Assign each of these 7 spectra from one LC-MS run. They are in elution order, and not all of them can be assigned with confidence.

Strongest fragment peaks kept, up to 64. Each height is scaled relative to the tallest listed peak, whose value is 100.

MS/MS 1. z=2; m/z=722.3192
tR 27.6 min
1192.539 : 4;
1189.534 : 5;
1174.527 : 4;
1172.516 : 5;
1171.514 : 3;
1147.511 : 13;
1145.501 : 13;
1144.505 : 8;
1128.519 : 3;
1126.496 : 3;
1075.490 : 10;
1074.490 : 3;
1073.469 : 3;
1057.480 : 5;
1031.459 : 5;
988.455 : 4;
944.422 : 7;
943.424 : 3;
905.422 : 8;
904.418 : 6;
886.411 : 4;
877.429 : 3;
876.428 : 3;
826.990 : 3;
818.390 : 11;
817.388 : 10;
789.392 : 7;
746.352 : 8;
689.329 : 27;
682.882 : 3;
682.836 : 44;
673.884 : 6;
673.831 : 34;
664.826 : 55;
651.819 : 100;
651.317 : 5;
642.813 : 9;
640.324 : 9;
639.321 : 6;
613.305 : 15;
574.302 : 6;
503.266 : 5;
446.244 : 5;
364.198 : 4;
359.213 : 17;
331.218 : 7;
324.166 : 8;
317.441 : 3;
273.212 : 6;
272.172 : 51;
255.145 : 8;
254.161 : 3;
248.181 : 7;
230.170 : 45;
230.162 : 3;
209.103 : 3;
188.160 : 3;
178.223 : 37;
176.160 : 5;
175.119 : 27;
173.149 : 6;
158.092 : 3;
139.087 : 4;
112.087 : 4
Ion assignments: 175.119 y1 +R, 272.172 y2 +P, 359.213 b1 +[TMT6plex]-E, 446.244 b2 +S, 503.266 b3 +G, 574.302 b4 +A, 689.329 b5 +D, 746.352 b6 +G, 817.388 b7 +A, 904.418 b8 +S, 158.092 y1-NH3, 254.161 y2-H2O, 255.145 y2-NH3, 886.411 b8-H2O, 1074.490 b10-H3PO4, 331.218 a1, 789.392 a7, 876.428 a8, 112.087 immonium R-NH3, 230.170 tag ion, 877.429 a8 13C
Candidates, best first:
- [TMT6plex]-ESGADGASTS[Phospho]PR [0.95]
Modified residues: a TMT 6/10/11-plex tag on the N-terminus and phosphorylation on S10
Order taken from the database: T9-S10

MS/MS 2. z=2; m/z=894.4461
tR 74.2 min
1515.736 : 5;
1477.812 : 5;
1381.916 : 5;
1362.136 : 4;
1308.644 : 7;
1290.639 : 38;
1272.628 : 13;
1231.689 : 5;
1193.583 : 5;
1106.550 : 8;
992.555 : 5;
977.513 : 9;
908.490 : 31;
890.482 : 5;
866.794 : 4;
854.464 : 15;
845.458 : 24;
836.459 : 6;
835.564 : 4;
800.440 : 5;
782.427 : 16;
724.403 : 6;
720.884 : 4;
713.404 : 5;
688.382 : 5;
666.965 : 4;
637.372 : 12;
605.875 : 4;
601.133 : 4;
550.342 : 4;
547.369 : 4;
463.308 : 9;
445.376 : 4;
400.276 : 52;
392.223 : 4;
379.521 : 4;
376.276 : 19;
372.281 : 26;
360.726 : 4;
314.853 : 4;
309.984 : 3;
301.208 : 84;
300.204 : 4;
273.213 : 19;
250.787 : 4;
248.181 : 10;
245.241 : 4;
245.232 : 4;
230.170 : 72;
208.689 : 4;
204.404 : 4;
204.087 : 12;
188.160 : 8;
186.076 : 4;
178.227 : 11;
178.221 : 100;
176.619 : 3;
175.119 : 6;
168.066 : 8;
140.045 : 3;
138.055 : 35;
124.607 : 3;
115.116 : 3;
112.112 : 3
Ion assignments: 376.276 y1 +K[TMT6plex], 463.308 y2 +S, 550.342 y3 +S, 637.372 y4 +S, 724.403 y5 +S, 908.490 y7 +PS, 301.208 b1 +[TMT6plex]-A, 400.276 b2 +V, 713.404 b5 +PSE, 890.482 y7-H2O, 977.513 y8-H3PO4, 1106.550 y9-H3PO4, 1193.583 y10-H3PO4, 1290.639 y11-H3PO4, 782.427 b6-H3PO4, 273.213 a1, 372.281 a2, 845.458 prec-H3PO4^2+, 230.170 tag ion
Candidates, best first:
- [TMT6plex]-AVPSES[Phospho]PSSSSSK[TMT6plex] [0.95]
Modified residues: a TMT 6/10/11-plex tag on the N-terminus, phosphorylation on S6 and a TMT 6/10/11-plex tag on K13
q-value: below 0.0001
Order taken from the database: P3-E5, P7-S8

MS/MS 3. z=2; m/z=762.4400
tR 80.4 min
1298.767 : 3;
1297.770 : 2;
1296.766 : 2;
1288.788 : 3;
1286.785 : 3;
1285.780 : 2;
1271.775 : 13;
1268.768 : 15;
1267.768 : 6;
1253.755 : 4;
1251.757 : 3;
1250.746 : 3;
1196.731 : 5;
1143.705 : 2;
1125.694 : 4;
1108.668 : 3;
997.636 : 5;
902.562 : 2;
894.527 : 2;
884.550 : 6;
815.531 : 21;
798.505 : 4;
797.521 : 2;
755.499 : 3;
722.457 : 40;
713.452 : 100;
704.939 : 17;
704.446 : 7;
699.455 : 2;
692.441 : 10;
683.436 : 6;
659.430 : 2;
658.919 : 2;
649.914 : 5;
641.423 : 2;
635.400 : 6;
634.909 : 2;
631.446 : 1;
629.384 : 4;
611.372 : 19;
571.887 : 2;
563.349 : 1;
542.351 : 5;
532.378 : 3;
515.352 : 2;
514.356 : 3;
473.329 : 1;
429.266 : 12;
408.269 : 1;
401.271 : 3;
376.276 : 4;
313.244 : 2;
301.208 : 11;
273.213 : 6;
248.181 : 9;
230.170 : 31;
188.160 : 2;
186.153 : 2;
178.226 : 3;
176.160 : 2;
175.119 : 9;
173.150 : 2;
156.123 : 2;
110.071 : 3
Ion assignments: 175.119 y1 +R, 532.378 y2 +K[TMT6plex], 631.446 y3 +V, 815.531 y5 +PS, 408.269 y5^2+, 301.208 b1 +[TMT6plex]-A, 429.266 b2 +Q, 542.351 b3 +L, 515.352 y2-NH3, 797.521 y5-H2O, 798.505 y5-NH3, 884.550 y6-H3PO4, 997.636 y7-H3PO4, 1125.694 y8-H3PO4, 563.349 y8-H3PO4^2+, 611.372 b4-H3PO4, 894.527 b7-H3PO4, 273.213 a1, 401.271 a2, 514.356 a3, 713.452 prec-H3PO4^2+, 641.423 int PSVK[TMT6plex], 230.170 tag ion
Candidates, best first:
- [TMT6plex]-AQLS[Phospho]PSVK[TMT6plex]R [0.99]
Modified residues: a TMT 6/10/11-plex tag on the N-terminus, phosphorylation on S4 and a TMT 6/10/11-plex tag on K8
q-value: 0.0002
Order taken from the database: P5-S6

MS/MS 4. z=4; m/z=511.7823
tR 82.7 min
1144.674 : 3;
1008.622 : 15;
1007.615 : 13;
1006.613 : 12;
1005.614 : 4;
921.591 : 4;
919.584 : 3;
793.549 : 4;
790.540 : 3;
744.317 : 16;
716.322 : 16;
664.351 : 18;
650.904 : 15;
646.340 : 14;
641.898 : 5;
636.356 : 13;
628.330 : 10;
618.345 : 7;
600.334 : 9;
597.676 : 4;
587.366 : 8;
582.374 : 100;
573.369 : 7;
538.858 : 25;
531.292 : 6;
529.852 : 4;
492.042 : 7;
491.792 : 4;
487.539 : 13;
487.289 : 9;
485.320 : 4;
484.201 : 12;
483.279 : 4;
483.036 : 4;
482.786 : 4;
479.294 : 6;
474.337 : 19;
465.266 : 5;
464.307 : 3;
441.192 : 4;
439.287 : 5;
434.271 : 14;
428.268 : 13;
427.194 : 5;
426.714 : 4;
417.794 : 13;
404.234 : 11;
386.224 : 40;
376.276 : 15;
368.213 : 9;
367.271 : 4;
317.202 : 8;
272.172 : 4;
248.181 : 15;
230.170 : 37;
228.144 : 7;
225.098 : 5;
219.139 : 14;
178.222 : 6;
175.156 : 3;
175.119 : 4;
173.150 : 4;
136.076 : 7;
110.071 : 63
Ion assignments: 376.276 y1 +K[TMT6plex], 367.271 y2^2+ +K[TMT6plex], 417.794 y3^2+ +T, 474.337 y4^2+ +L, 538.858 y5^2+ +E, 582.374 y6^2+ +S, 650.904 y7^2+ +H, 434.271 y7^3+, 317.202 b1 +[TMT6plex]-S, 484.201 b2 +S[Phospho], 744.317 b4 +PY, 441.192 b5^2+ +H, 529.852 y5-H2O^2+, 573.369 y6-H2O^2+, 641.898 y7-H2O^2+, 386.224 b2-H3PO4, 483.279 b3-H3PO4, 646.340 b4-H3PO4, 716.322 a4, 487.289 prec-H3PO4^4+, 225.098 int HS, 110.071 immonium H, 136.076 immonium Y, 230.170 tag ion, 487.539 prec-H3PO4^4+ 13C
Candidates, best first:
- [TMT6plex]-SS[Phospho]PYHSELTK[TMT6plex]K[TMT6plex] [0.98]
Modified residues: a TMT 6/10/11-plex tag on the N-terminus, phosphorylation on S2, a TMT 6/10/11-plex tag on K10 and a TMT 6/10/11-plex tag on K11
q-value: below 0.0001
Order taken from the database: P3-Y4

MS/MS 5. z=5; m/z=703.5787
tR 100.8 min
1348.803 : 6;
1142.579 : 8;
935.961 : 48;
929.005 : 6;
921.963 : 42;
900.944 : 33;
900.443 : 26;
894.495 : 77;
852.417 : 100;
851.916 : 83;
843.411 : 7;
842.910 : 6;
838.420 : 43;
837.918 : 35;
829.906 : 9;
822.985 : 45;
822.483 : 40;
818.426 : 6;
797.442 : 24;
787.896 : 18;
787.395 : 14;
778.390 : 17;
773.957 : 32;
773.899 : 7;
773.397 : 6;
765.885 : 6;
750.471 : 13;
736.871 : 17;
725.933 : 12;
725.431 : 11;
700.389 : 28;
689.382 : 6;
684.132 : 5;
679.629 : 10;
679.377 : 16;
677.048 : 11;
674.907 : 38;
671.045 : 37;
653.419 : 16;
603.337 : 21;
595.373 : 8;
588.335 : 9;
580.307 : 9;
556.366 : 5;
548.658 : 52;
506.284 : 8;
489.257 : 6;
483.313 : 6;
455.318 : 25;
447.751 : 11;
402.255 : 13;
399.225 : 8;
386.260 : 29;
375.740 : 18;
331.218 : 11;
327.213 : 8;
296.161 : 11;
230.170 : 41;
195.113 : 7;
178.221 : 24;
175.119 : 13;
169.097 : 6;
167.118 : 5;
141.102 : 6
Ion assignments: 175.119 y1 +R, 506.284 y4 +PPH, 603.337 y5 +P, 700.389 y6 +P, 797.442 y7 +P, 399.225 y7^2+, 894.495 y8 +P, 447.751 y8^2+, 1348.803 y10 +PK[TMT6plex], 674.907 y10^2+, 725.431 y11^2+ +T, 773.957 y12^2+ +P, 822.483 y13^2+ +P, 548.658 y13^3+, 331.218 b1 +[TMT6plex]-T, 402.255 b2 +A, 588.335 b3 +W, 689.382 b4 +T, 818.426 b5 +E, 580.307 b8^2+ +NAR, 736.871 b11^2+ +PSE, 787.395 b12^2+ +T, 851.916 b13^2+ +E, 900.443 b14^2+ +P, 935.961 b15^2+ +A, 489.257 y4-NH3, 1142.579 b8-NH3, 778.390 b12-H2O^2+, 842.910 b13-H2O^2+, 141.102 int PA-CO, 167.118 int PP-CO, 169.097 int PA, 195.113 int PP, 296.161 int PPT, 455.318 int PK[TMT6plex], 556.366 int TPK[TMT6plex], 653.419 int PTPK[TMT6plex], 750.471 int PPTPK[TMT6plex], 230.170 tag ion, 725.933 y11^2+ 13C, 787.896 b12^2+ 13C, 822.985 y13^2+ 13C, 843.411 b13-H2O^2+ 13C, 852.417 b13^2+ 13C, 900.944 b14^2+ 13C
Candidates, best first:
- [TMT6plex]-TAWTENARPSETEPAPPTPK[TMT6plex]PPPPPPHR [0.99]
Modified residues: a TMT 6/10/11-plex tag on the N-terminus and a TMT 6/10/11-plex tag on K20
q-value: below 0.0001
Order taken from the database: N6-R8, P9-E11, P19-K20, P25-H27

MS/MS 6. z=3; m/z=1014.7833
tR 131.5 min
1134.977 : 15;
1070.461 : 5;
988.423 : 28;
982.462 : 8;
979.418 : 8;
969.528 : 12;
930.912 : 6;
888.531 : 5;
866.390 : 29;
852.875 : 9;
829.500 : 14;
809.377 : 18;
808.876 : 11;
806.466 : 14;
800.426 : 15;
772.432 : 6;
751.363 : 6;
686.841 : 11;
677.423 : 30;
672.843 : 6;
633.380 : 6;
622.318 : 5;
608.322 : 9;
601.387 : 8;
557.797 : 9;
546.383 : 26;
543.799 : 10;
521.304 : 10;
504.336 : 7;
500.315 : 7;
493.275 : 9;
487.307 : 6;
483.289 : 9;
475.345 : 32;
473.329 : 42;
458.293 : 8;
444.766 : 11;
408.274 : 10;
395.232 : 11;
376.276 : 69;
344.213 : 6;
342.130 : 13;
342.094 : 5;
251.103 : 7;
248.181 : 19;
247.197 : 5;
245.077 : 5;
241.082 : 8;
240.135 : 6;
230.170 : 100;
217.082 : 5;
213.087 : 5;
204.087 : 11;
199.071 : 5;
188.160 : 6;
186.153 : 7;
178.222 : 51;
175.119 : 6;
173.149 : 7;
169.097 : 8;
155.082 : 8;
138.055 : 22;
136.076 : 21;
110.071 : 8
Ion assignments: 376.276 y1 +K[TMT6plex], 475.345 y2 +V, 546.383 y3 +A, 677.423 y4 +M, 806.466 y5 +E, 969.528 y6 +Y, 344.213 b1 +[TMT6plex]-N, 500.315 b2 +R, 483.289 b2-NH3, 800.426 b5-NH3, 493.275 b7-H3PO4^2+, 557.797 b8-H3PO4^2+, 622.318 b9-H3PO4^2+, 686.841 b10-H3PO4^2+, 751.363 b11-H3PO4^2+, 808.876 b12-H3PO4^2+, 866.390 b13-H3PO4^2+, 930.912 b14-H3PO4^2+, 988.423 b15-H3PO4^2+, 136.076 immonium Y, 230.170 tag ion, 809.377 b12-H3PO4^2+ 13C
Candidates, best first:
- [TMT6plex]-NRPGYVS[Phospho]EEEEDDEDYEMAVK[TMT6plex] [0.99]
Modified residues: a TMT 6/10/11-plex tag on the N-terminus, phosphorylation on S7 and a TMT 6/10/11-plex tag on K21
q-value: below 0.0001
Order taken from the database: P3-D15

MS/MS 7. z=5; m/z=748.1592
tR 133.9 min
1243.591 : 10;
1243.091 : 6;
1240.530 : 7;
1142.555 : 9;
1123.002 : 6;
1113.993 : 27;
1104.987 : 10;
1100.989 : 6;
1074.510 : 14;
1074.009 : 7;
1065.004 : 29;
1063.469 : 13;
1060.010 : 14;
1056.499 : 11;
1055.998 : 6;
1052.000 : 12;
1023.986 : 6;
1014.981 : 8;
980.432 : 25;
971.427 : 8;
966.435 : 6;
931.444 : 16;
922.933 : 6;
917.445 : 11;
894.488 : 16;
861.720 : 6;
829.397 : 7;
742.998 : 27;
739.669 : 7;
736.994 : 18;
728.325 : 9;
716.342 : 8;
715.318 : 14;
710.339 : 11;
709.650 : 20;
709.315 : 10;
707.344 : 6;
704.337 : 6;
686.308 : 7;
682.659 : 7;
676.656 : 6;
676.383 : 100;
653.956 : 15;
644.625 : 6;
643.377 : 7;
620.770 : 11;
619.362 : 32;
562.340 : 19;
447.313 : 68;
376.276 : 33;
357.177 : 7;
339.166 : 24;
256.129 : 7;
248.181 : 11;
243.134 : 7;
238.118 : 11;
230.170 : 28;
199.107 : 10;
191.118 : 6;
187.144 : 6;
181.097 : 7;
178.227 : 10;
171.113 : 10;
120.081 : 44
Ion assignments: 376.276 y1 +K[TMT6plex], 447.313 y2 +A, 562.340 y3 +D, 619.362 y4 +G, 676.383 y5 +G, 894.488 y7 +FA, 1240.530 b8, 620.770 b8^2+, 980.432 b14^2+, 653.956 b14^3+, 686.308 b15^3+ +P, 715.318 b16^3+ +S, 1123.002 b17^2+ +T, 1142.555 b8-H3PO4, 931.444 b14-H3PO4^2+, 971.427 b14-H2O^2+, 1063.469 b16-H2O^2+, 1074.009 b17-H3PO4^2+, 1113.993 b17-H2O^2+, 171.113 int TP-CO, 181.097 int TP-H2O, 199.107 int TP, 238.118 int SAP-H2O, 243.134 int LE, 256.129 int SAP, 357.177 int APST, 120.081 immonium F, 230.170 tag ion, 1074.510 b17-H3PO4^2+ 13C
Candidates, best first:
- [TMT6plex]-HRSNS[Phospho]FSDEREFSAPSTPTGTLEFAGGDAK[TMT6plex] [0.40]
- [TMT6plex]-HRSNSFS[Phospho]DEREFSAPSTPTGTLEFAGGDAK[TMT6plex] [0.30]
- [TMT6plex]-HRS[Phospho]NSFSDEREFSAPSTPTGTLEFAGGDAK[TMT6plex] [0.20]

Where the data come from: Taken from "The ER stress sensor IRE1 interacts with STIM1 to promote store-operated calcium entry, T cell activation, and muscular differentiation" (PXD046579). The specimen is from Mus musculus. Recorded for this sample: strain: mouse embryonic fibroblasts; material: cells; medium: 25 mM glucose medium; extract: Fe-NTA phosphopeptide enrichment; mixed genotypes: IRE1 knockout and IRE1 knockout with IRE1-HA re-expression. Cleaved with trypsin. Instrument = Orbitrap Fusion Lumos; fragmentation = HCD.